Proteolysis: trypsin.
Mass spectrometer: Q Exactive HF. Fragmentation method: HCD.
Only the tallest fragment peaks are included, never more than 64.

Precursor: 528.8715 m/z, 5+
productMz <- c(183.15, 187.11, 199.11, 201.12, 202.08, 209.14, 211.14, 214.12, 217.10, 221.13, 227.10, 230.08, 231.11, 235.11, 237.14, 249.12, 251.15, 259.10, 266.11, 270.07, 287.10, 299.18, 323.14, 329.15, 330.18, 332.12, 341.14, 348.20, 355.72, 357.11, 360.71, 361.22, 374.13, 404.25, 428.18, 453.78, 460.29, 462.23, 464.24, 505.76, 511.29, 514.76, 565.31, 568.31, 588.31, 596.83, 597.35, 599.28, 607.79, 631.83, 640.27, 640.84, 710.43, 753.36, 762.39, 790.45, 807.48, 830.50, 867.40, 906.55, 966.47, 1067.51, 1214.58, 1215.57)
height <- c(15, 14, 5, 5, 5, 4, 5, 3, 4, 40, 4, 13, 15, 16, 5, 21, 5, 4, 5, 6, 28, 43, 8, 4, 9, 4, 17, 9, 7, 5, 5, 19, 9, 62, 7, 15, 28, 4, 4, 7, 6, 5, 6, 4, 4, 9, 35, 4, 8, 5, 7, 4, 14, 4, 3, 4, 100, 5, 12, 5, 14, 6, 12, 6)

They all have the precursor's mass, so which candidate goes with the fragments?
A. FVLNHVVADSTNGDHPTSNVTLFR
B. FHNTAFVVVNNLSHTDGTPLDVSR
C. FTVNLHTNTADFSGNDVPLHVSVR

C, that is, FTVNLHTNTADFSGNDVPLHVSVR. Ion types: b and y; matched: 0 for A, 1 for B and 19 for C.

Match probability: 99%
Identified fragments: y3 (361.22) | y4 (460.29) | y5 (597.35) | y5^2 (299.18) | y6 (710.43) | y6^2 (355.72) | y7 (807.48) | y7^2 (404.25) | y8 (906.55) | y8^2 (453.78) | y9^2 (511.29) | y11^2 (596.83) | b2 (249.12) | b4 (462.23) | b8^2 (464.24) | b9^2 (514.76) | b11 (1214.58) | b11^2 (607.79) | b14^2 (753.36) | y7-NH3 (790.45) | y11-NH3^2 (588.31) | y12-NH3^2 (631.83) | y14-H2O^2 (762.39) | b2-H2O (231.11) | b3-H2O (330.18) | b9-H2O^2 (505.76) | b11-NH3^2 (599.28) | a2 (221.13) | int PL-CO (183.15) | int VS (187.11) | int TV (201.12) | int ND-CO (202.08) | int HV-CO (209.14) | int PL (211.14) | int VN (214.12) | int FS-H2O (217.10) | int ND (230.08) | int FS (235.11) | int HV (237.14) | int LH (251.15) | int SGN (259.10) | int GND (287.10) | int NDV (329.15) | int PLH (348.20) | int SGND (374.13)